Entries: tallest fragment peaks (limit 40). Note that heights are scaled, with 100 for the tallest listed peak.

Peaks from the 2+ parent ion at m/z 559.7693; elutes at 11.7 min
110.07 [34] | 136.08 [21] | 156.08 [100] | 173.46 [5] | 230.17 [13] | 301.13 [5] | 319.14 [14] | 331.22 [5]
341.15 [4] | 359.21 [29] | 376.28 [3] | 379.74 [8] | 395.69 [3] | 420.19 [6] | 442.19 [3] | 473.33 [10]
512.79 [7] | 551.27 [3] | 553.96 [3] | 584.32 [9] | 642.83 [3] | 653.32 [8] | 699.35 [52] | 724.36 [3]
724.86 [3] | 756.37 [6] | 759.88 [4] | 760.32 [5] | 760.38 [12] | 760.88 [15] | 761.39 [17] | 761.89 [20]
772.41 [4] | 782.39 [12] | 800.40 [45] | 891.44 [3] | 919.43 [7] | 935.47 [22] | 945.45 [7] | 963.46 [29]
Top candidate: [TMT6plex]-EPQDTYH
Estimated probability: 95%
Calculated monoisotopic mass: 1117.5243 Da | Precursor mass error: -0.2 ppm | Matched intensity: 75% | From protein: Clusterin (CLU, P10909) | Position in protein: 199-205 | Order not fixed by the main ion series: P2-Q3
Annotation: 110.07 H immonium, 136.08 Y immonium, 156.08 y1, 230.17 whole tag, 301.13 y2-H2O, 319.14 y2, 331.22 a1, 341.15 PQD internal, 359.21 b1, 420.19 y3, 442.19 PQDT internal, 584.32 b3, 699.35 b4, 760.32 y6, 772.41 a5, 782.39 b5-H2O, 800.40 b5, 935.47 a6, 945.45 b6-H2O, 963.46 b6

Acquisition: Sample from Homo sapiens. Recorded for this sample: material: sperm from semen; clinical group: normal. Protein digestion was performed with trypsin. Instrument: Orbitrap Fusion, HCD.